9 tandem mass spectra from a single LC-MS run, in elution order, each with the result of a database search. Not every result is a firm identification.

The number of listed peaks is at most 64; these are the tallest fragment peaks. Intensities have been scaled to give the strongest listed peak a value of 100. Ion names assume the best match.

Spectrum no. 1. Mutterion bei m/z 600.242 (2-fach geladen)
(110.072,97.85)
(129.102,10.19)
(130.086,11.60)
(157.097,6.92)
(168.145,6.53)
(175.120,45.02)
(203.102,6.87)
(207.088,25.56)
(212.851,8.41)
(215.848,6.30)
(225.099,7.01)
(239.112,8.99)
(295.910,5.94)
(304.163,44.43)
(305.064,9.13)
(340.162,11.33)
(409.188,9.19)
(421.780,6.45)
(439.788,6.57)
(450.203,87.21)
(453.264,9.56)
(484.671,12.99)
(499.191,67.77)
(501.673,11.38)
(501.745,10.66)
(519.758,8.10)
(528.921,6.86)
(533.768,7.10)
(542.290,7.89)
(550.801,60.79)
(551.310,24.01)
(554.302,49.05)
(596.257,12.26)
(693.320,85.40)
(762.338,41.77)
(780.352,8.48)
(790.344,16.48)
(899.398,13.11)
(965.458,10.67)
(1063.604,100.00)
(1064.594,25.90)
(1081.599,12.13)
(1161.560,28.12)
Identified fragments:
110.072,imm. H
175.120,y1
203.102,b2
239.112,internal TH
304.163,y2
305.064,internal HS(+79.97)
340.162,b3
450.203,y7-H3PO4(2+)
499.191,y7(2+)
693.320,y5
762.338,y6-H3PO4
899.398,y7-H3PO4
Rank 1: TTHS(+79.97)PYEER [almost certain, 99%]
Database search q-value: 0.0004
Protein's organism: Homo sapiens

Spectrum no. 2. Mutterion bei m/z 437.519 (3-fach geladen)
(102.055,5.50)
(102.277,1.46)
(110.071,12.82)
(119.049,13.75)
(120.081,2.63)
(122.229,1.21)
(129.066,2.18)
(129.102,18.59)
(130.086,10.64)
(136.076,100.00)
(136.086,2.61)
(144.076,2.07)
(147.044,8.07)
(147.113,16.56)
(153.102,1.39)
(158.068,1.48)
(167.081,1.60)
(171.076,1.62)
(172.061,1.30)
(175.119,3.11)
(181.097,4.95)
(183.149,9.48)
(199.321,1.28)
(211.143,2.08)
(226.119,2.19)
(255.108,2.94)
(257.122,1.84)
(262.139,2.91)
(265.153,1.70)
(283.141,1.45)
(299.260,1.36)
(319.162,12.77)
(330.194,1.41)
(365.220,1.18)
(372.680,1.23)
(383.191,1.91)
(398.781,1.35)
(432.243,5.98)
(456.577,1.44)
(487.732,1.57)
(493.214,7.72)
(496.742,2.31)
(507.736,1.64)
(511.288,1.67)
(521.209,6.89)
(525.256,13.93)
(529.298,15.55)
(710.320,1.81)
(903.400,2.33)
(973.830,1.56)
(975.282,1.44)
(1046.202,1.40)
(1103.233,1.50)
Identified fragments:
102.055,imm. E
110.071,imm. H
129.102,y1-H2O
130.086,y1-NH3
136.076,imm. Y
147.113,y1
183.149,internal PI-CO
211.143,internal PI
262.139,y2
265.153,y5(2+)
319.162,y3
383.191,internal PIGD
432.243,y4
496.742,y9-H3PO4(2+)
511.288,y5-H2O
525.256,y10-H3PO4(2+)
529.298,y5
Rank 1: YGS(+79.97)QEHPIGDK [almost certain, 99%]
Protein's organism: Homo sapiens

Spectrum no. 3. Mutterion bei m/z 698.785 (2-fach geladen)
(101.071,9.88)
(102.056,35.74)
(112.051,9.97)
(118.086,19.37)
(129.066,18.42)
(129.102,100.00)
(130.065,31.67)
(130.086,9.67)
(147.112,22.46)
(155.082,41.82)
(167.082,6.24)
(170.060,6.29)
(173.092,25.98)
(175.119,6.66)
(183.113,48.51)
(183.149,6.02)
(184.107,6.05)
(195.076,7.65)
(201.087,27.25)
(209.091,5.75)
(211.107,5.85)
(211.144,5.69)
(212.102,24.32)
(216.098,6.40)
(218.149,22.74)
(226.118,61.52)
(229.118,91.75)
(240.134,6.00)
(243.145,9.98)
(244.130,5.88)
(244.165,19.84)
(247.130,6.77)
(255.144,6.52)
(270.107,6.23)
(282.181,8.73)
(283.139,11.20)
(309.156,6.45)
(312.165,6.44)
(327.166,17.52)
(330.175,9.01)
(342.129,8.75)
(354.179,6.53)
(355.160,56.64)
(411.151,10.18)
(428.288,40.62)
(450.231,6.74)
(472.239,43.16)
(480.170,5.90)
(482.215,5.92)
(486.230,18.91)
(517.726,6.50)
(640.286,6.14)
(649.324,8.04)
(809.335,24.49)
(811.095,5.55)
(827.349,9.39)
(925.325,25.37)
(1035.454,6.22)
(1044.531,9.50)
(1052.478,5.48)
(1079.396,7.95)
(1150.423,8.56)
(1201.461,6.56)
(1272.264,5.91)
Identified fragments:
102.056,imm. E
118.086,y1
226.118,b2-NH3
229.118,y2-H2O
243.145,b2
247.130,y2
270.107,internal DPG
312.165,b3-H2O
330.175,b3
342.129,internal PED
355.160,internal PGAE
472.239,y5
486.230,b5-H3PO4
827.349,b8-H3PO4
925.325,b8
1052.478,b11-H3PO4
1079.396,b10
1150.423,b11
Rank 1: NKSSS(+79.97)PEDPGAEV [more likely than not, 70%]; alternatively NKSS(+79.97)SPEDPGAEV [less likely, 25%]
Protein's organism: Homo sapiens

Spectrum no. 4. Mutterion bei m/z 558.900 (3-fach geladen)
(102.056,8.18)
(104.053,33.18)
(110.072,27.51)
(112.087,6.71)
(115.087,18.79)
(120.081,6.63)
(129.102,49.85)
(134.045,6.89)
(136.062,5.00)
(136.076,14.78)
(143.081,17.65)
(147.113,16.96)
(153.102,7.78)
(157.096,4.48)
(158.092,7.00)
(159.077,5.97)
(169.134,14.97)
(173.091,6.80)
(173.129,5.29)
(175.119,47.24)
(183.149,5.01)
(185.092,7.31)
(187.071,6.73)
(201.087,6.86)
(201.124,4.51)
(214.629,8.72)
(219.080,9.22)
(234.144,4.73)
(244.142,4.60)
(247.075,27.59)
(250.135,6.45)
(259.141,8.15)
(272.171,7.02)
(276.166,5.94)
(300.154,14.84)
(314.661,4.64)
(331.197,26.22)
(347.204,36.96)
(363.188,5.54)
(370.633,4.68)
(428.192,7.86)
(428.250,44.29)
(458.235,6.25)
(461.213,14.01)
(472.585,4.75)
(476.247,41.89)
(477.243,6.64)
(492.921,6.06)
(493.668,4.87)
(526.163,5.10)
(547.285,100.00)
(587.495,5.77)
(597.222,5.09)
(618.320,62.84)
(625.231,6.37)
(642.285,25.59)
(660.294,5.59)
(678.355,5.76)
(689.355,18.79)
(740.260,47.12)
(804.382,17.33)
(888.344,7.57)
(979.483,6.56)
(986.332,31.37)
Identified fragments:
102.056,imm. E
104.053,imm. M
112.087,imm. R-NH3
115.087,internal AA-CO
143.081,internal AA
158.092,y1-NH3
159.077,internal DA-CO
173.091,internal AT
175.119,y1
187.071,internal DA
201.087,internal AE
219.080,internal DM-CO
244.142,b2
247.075,internal DM
259.141,y2-NH3
276.166,y2
347.204,y3
370.633,b6(2+)
428.192,b4-H3PO4
458.235,y4-H2O
476.247,y4
493.668,b8(2+)
526.163,b4
547.285,y5
618.320,y6
625.231,b5
642.285,b6-H3PO4
689.355,y7
740.260,b6
804.382,y8
888.344,b8-H3PO4
986.332,b8
Rank 1: SRS(+79.97)DVDMDAAAEATR [highly likely, 90%]; alternatively S(+79.97)RSDVDMDAAAEATR [less likely, 10%]
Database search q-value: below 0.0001
Protein's organism: Homo sapiens

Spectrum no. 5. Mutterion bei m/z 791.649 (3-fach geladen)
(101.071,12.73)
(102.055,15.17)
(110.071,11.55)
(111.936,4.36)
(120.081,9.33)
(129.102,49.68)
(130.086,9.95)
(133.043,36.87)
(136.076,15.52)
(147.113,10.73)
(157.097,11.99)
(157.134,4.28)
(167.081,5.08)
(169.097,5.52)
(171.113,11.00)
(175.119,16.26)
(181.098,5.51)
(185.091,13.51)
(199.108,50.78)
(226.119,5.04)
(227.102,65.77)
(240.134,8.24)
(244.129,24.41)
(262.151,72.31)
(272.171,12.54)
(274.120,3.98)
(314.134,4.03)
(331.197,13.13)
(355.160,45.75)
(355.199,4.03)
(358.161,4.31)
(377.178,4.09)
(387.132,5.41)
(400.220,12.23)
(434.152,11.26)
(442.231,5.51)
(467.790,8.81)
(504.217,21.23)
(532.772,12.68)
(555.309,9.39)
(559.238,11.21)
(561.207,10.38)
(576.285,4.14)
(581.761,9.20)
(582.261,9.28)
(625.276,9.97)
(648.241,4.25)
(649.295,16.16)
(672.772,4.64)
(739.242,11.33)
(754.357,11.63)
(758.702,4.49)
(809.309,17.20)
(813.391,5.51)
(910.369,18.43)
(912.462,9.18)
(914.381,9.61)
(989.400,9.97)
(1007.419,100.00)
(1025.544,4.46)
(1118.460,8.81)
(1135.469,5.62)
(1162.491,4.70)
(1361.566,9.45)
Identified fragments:
101.071,imm. Q
102.055,imm. E
133.043,imm. C(cam)
175.119,y1
262.151,y2
355.160,internal PEQ
377.178,y3
387.132,internal C(+57.02)PE
434.152,internal C(+57.02)LC(+57.02)
504.217,y9(2+)
559.238,y10-H2O(2+)
561.207,b5-H2O
649.295,y6
672.772,y12-NH3(2+)
739.242,b6
754.357,b7-H3PO4
809.309,y7
910.369,y8
914.381,b8-H3PO4
989.400,y9-H2O
1007.419,y9
1118.460,y10-NH3
1135.469,y10
1361.566,y12
Rank 1: NPS(+79.97)TVC(+57.02)LC(+57.02)PEQPTC(+57.02)SNADSR [more likely than not, 80%]; alternatively NPST(+79.97)VC(+57.02)LC(+57.02)PEQPTC(+57.02)SNADSR [less likely, 20%]
Protein's organism: Homo sapiens

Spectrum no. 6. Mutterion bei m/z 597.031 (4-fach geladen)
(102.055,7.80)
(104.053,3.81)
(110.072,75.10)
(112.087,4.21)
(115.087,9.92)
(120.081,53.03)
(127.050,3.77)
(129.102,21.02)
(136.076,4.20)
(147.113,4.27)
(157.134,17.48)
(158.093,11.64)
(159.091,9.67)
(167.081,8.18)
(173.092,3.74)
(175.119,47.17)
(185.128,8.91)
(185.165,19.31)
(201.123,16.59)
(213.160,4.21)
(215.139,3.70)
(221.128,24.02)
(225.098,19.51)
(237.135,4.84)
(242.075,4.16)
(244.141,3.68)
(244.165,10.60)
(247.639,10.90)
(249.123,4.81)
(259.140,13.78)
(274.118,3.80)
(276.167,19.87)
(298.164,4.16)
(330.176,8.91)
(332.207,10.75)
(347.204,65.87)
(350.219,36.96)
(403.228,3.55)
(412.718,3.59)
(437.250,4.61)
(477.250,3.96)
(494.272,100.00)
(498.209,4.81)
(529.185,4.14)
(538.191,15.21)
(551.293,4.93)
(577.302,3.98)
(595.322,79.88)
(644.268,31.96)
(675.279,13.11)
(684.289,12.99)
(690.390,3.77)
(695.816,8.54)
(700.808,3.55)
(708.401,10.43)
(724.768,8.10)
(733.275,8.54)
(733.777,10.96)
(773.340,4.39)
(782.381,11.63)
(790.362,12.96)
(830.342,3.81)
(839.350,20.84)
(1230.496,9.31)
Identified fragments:
110.072,imm. H
112.087,imm. R-NH3
120.081,imm. F
158.093,y1-NH3
173.092,internal AT
175.119,y1
185.165,a2
201.123,internal SL
213.160,b2
215.139,internal LT
221.128,internal TF-CO
225.098,internal HS
237.135,internal VH
247.639,b5(2+)
249.123,internal TF
259.140,y2-NH3
276.167,y2
298.164,y5(2+)
330.176,y3-NH3
332.207,b3-H2O
347.204,y3
350.219,b3
437.250,b4
477.250,y4-NH3
494.272,b5
595.322,y5
644.268,b12-H2O(2+)
690.390,y6-H2O
700.808,b13-H2O(2+)
708.401,y6
790.362,b16-H3PO4(2+)
839.350,b16(2+)
Rank 1: LVHSGSGC(+57.02)RS(+79.97)PSLGSDLTFATR [about even, 40%]; alternatively LVHSGSGC(+57.02)RSPS(+79.97)LGSDLTFATR [less likely, 20%]; alternatively LVHSGSGC(+57.02)RSPSLGS(+79.97)DLTFATR [less likely, 15%]; alternatively LVHSGS(+79.97)GC(+57.02)RSPSLGSDLTFATR [less likely, 15%]
Protein's organism: Homo sapiens

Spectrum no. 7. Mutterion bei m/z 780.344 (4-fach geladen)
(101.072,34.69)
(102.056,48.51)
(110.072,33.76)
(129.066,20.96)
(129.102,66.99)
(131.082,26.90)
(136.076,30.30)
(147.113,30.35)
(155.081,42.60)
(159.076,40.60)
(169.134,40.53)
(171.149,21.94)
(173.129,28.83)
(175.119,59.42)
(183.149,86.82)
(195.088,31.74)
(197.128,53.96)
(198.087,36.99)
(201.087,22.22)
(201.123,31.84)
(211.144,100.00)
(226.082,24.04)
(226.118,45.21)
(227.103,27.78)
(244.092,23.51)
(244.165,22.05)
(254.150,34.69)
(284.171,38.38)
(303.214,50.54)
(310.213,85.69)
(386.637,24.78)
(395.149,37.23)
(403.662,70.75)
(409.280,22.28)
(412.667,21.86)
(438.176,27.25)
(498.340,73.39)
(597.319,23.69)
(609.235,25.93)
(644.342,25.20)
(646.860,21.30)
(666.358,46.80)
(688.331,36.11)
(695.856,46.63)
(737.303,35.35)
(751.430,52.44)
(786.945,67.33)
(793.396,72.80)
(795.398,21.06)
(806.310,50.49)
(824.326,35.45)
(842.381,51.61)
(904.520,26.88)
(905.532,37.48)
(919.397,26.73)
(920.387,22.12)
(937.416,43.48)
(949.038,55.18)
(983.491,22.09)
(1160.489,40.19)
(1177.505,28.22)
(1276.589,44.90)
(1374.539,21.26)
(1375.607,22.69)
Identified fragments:
101.072,imm. Q
102.056,imm. E
110.072,imm. H
129.102,y1-H2O
147.113,y1
195.088,b2
254.150,internal GPV
284.171,y2
310.213,internal PIV
403.662,b8-H2O(2+)
409.280,internal PIVV
412.667,b8(2+)
438.176,b4
609.235,b6
666.358,y6
737.303,b7
795.398,y7
806.310,b8-H2O
824.326,b8
842.381,y15-H3PO4(2+)
919.397,b9-H2O
920.387,b9-NH3
937.416,b9
1374.539,y12-H3PO4
Rank 1: GHNEGNQSLISAEPIVVS(+79.97)S(+79.97)DEEGPVEHK [highly likely, 85%]
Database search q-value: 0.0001
Protein's organism: Homo sapiens

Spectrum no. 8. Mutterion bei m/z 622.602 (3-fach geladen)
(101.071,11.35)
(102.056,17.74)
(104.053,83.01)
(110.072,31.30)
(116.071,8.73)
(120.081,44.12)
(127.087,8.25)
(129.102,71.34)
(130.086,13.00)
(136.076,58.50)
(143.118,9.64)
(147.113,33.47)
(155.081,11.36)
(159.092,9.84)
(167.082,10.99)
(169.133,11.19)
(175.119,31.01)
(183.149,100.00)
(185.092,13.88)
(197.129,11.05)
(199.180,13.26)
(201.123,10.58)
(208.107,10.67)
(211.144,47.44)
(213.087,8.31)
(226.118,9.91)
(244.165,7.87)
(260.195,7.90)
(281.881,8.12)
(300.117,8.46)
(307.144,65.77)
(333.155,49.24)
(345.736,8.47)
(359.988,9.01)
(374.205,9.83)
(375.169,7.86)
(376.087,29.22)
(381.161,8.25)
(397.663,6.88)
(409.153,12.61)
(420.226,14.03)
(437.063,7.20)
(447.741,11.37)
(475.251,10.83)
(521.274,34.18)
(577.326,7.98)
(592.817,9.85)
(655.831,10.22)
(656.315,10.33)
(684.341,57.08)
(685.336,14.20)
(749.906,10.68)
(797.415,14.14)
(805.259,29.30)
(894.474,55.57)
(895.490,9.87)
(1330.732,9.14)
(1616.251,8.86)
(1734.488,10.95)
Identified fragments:
101.071,a1
102.056,imm. E
104.053,imm. M
129.102,y1-H2O
130.086,y1-NH3
136.076,imm. Y
147.113,y1
208.107,b2-H2O
226.118,b2
307.144,y2
374.205,internal PLY
375.169,internal TLC(+57.02)
376.087,b3-NH3
420.226,y3
447.741,y7(2+)
475.251,internal PLYT
521.274,y4
684.341,y5
797.415,y6
894.474,y7
Rank 1: QPS(+79.97)MSETMPLYTLC(+57.02)K [about even, 60%]; alternatively QPSMS(+79.97)ETMPLYTLC(+57.02)K [less likely, 25%]; alternatively QPSMSET(+79.97)MPLYTLC(+57.02)K [less likely, 10%]
Protein's organism: Homo sapiens

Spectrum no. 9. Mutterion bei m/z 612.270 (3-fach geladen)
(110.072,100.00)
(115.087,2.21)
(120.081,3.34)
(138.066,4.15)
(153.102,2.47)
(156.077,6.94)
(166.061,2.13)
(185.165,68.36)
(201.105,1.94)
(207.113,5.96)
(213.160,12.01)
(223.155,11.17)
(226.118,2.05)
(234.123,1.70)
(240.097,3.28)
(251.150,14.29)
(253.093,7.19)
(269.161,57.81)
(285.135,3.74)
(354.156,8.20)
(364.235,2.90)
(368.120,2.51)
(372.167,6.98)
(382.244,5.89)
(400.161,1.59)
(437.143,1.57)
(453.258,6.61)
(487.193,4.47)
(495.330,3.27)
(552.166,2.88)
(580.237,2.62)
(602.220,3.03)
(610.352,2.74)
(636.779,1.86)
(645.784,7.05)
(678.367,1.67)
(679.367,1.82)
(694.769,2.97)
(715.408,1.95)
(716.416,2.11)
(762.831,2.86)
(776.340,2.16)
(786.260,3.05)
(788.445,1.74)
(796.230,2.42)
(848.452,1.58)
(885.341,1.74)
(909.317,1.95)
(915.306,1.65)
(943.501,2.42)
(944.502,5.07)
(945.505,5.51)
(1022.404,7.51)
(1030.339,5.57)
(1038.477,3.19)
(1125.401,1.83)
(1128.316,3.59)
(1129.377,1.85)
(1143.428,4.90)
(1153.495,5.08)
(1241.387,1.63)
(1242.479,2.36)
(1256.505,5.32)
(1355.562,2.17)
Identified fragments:
110.072,imm. H
120.081,imm. F
185.165,a2
213.160,b2
251.150,y2-H2O
253.093,internal HD
269.161,y2
285.135,internal FH
354.156,internal SFH-H2O
364.235,y3-H2O
368.120,internal HDD
372.167,internal SFH
382.244,y3
400.161,internal FHD
487.193,internal SFHD
495.330,y4
610.352,y5
645.784,y11-H3PO4(2+)
694.769,y11(2+)
762.831,y13-H3PO4(2+)
1038.477,y9-H3PO4
1153.495,y10-H3PO4
1242.479,b11-H3PO4
1355.562,b12-H3PO4
Rank 1: LVSFHDDS(+79.97)DEDLLHI [almost certain, 99%]
Protein's organism: Homo sapiens

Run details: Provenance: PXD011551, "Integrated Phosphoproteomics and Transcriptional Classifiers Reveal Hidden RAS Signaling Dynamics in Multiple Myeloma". Derived from Homo sapiens. Sample conditions: health: multiple myeloma; strain: AMO-1; extract: phosphopeptide enrichment (Fe3+-IMAC). Protease for the digest: trypsin. These are HCD spectra acquired on Q Exactive Plus.